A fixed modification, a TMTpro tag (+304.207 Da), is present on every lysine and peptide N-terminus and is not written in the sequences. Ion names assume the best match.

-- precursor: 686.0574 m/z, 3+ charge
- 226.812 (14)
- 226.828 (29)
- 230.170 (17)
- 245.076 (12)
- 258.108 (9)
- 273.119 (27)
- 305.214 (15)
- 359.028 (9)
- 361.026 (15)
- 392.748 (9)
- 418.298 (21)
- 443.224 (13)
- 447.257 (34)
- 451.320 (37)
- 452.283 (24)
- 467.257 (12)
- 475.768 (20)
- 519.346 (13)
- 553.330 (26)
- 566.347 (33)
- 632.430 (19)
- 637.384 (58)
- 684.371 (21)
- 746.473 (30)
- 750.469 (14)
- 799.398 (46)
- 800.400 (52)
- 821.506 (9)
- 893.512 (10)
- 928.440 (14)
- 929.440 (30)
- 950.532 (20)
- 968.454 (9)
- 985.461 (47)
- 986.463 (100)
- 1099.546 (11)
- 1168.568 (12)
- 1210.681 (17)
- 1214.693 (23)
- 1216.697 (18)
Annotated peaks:
y1	451.32
y2	566.35
y3	637.38
y4	750.47
y5	821.51
b1	418.30
b2	519.35
b3	632.43
b4	746.47
b5	893.51
b6	950.53
GEA internal	258.11
cleaved tag	305.21
Interpretation: ITLNM[Oxidation]GVGEAIADK - very strong, 99%
Modifications: oxidation on M5
Bonds covered: 11 of 13
Observed mass: 2055.150 Da

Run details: Protein digestion was performed with trypsin. Instrument = Orbitrap Fusion Lumos.